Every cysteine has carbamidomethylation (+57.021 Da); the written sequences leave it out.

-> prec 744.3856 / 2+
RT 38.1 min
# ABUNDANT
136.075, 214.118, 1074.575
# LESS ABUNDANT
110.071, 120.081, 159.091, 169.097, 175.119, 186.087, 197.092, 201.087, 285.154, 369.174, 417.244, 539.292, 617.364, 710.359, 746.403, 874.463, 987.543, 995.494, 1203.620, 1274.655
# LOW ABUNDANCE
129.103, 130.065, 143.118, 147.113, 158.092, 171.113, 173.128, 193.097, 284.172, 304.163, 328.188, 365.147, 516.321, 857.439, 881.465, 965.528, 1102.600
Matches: {"VNAESLQETVLER": "probable"}
Precursor error: -4.1 ppm
Matched intensity: 53%
Precursor neutral mass: 1486.757 Da
Peak annotations:
1074.58  y9
214.12  b2
874.46  y7
175.12  y1
746.40  y6
1203.62  y10
987.54  y8
1274.66  y11
285.15  b3
617.36  y5
186.09  int(NA)
417.24  y3
201.09  int(AE)
197.09  b2-NH3
857.44  y7-NH3
158.09  y1-NH3
304.16  y2

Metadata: The peptides come from proteins digested with trypsin. The instrument was Q Exactive, and the fragmentation method was HCD.